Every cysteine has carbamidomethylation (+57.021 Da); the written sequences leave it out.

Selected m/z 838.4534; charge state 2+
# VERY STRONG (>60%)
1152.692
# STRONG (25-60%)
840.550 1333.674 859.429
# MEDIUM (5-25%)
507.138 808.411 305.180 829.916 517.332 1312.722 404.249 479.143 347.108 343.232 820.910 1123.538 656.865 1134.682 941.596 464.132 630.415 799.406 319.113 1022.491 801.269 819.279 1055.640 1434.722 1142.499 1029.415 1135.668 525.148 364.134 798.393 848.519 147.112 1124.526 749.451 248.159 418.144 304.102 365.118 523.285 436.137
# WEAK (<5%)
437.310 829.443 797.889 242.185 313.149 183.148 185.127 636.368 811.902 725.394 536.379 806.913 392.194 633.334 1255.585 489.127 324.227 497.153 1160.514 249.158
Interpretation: unassigned
Measured neutral mass: 1674.892 Da

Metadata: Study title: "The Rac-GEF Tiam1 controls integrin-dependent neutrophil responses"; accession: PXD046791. Biological source: Mus musculus. Conditions of this sample: material: neutrophils; treatment: fMLP; bait GST-Rac1-G15A; extract: GST-Rac1-G15A pull-down, high-pH reversed-phase fractions. Cleaved with trypsin. Spectra from Orbitrap Fusion Lumos, fragmentation method HCD.